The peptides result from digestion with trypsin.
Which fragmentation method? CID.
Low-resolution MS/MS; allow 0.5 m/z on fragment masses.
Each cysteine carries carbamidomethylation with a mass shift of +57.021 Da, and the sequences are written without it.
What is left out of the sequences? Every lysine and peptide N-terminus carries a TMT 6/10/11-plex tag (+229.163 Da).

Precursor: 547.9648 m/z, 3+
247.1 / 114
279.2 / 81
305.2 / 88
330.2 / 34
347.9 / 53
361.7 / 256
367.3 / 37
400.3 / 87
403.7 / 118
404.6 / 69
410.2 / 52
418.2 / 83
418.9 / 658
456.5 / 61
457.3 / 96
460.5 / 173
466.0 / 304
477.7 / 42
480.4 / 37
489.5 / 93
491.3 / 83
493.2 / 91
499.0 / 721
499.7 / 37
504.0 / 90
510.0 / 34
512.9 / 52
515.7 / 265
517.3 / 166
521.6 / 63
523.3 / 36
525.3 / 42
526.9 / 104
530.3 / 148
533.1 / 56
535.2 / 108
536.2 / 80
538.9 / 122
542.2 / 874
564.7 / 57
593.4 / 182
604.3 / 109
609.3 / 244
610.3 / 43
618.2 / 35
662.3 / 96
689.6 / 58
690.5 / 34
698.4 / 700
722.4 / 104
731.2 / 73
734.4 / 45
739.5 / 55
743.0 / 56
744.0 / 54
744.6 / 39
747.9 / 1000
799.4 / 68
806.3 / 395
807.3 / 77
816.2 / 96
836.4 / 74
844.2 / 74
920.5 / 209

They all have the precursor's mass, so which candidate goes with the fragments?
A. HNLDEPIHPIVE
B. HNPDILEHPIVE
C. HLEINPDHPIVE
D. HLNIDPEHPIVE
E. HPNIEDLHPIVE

Candidate C, HLEINPDHPIVE.

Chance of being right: 99%
What each peak is: y2 = 247.1, y4 = 457.3, y7 = 806.3, y7(2+) = 403.7, y8 = 920.5, y9(2+) = 517.3, b1 = 367.3, b2 = 480.4, b3 = 609.3, b3(2+) = 305.2, b4 = 722.4, b4(2+) = 361.7, b5 = 836.4, b5(2+) = 418.9, b8(2+) = 593.4, b10(2+) = 698.4, b10(3+) = 466.0, b11(2+) = 747.9, b11(3+) = 499.0, p-18(3+) = 542.2, b3 13C = 610.3, y7 13C = 807.3